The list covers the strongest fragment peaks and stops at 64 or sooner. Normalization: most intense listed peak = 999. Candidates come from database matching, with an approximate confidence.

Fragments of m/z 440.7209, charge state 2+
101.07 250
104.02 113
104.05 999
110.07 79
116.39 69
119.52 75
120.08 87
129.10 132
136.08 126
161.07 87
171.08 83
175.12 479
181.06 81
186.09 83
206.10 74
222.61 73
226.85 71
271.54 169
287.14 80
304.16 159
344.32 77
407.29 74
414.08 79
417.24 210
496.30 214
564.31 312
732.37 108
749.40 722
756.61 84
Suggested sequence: MGQFIER
Confidence: almost certain
Error: -0.0 ppm
Intensity explained: 68%
Bond coverage: 5 of 6
Neutral mass: 879.427 Da
Residues the ladder does not order: G2-Q3
Marked peaks:
175.12	y1
304.16	y2
417.24	y3
564.31	y4
749.40	y6
287.14	y2-17
732.37	y6-17
161.07	a2
186.09	int(GQ)
101.07	imm(Q)
104.05	imm(M)
120.08	imm(F)

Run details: Sample species: Bacillus subtilis subsp. subtilis str. 168. The sample: strain: 168. The peptides come from proteins digested with trypsin. Recorded on Q Exactive.